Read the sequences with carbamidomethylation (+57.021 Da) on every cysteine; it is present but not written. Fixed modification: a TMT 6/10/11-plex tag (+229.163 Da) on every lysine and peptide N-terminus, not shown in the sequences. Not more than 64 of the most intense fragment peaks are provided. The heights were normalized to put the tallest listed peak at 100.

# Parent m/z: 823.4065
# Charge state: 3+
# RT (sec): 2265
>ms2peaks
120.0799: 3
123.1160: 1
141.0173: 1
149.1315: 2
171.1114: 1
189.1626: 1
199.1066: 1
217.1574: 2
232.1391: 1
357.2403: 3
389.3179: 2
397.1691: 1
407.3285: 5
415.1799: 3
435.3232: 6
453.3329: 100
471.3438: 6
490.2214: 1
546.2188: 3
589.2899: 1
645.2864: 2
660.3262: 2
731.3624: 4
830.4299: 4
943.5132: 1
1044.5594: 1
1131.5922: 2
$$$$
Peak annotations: {"120.08": "F immonium", "232.14": "y2+", "490.22": "y4+", "589.29": "y5+", "660.33": "y6+", "731.36": "y7+", "830.43": "y8+", "943.51": "y9+"}
Best hit: AEM[Oxidation]VLSDDNFASIVAAVEEGR
Confidence: 90%
Mods: oxidation on M3
Formula: C102[13C]4H171N26[15N]O38S
Bond coverage: 7 of 20
Neutral mass: 2467.198 Da

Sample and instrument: Proteolytic enzyme: trypsin. Fragmented by HCD.